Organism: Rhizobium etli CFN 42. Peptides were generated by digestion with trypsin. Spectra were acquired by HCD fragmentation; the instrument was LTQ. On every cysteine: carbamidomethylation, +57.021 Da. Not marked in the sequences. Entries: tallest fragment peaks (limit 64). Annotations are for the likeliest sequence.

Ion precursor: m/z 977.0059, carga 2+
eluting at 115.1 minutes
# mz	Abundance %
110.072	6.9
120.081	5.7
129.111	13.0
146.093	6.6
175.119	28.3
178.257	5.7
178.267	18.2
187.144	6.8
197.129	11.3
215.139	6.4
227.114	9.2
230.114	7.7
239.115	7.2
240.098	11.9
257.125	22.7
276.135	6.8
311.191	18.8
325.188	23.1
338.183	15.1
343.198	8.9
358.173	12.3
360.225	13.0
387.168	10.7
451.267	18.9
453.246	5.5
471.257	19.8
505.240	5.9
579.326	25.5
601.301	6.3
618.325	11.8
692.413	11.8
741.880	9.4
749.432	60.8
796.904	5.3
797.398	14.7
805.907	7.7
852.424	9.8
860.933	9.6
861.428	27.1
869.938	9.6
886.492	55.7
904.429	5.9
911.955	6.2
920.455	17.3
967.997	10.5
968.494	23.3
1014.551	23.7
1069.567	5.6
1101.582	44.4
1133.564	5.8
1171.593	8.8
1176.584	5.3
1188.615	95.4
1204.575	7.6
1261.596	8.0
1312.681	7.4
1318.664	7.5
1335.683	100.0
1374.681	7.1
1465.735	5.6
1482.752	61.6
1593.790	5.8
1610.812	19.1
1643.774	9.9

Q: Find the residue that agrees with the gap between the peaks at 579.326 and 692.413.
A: The peaks are 113.087 apart, matching leucine or isoleucine (L/I) with residue mass 113.084.

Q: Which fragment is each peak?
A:
- imm H, 110.07
- imm F, 120.08
- y1, 175.12
- a2, 187.14
- b2-H2O, 197.13
- b2, 215.14
- TQ internal, 230.11
- QQ internal, 257.13
- QF internal, 276.14
- b3-H2O, 325.19
- y2, 338.18
- b3, 343.20
- TQQ internal, 358.17
- y3, 451.27
- b4-H2O, 453.25
- b4, 471.26
- TQQF internal, 505.24
- y4, 579.33
- b5-NH3, 601.30
- b5, 618.33
- y5, 692.41
- y12^2, 741.88
- y6, 749.43
- y13-H2O^2, 796.90
- y13-NH3^2, 797.40
- y13^2, 805.91
- b7, 852.42
- y14-H2O^2, 860.93
- y14-NH3^2, 861.43
- y14^2, 869.94
- y7, 886.49
- y15-NH3^2, 911.96
- y15^2, 920.46
- precursor-H2O^2, 968.00
- precursor-NH3^2, 968.49
- y8, 1014.55
- y9, 1101.58
- y10-NH3, 1171.59
- a10, 1176.58
- y10, 1188.62
- b10, 1204.58
- b11, 1261.60
- y11-NH3, 1318.66
- y11, 1335.68
- b12, 1374.68
- y12-NH3, 1465.74
- y12, 1482.75
- y13-NH3, 1593.79
- y13, 1610.81

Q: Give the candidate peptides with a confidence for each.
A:
#1 LTQQFFSSQHGIQLYR (almost certain, 99%)

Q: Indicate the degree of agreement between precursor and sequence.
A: The calculated value is m/z 977.0025, and the resulting error is +3.5 ppm.

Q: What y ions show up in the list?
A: y1, y2, y3, y4, y5, y6, y7, y8, y9, y10, y11, y12, y13, y14 and y15.

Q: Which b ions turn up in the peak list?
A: b2, b3, b4, b5, b7, b10, b11 and b12.

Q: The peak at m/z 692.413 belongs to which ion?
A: The peak at m/z 692.413 belongs to y5, i.e. the last 5 residues (IQLYR), charge 1+.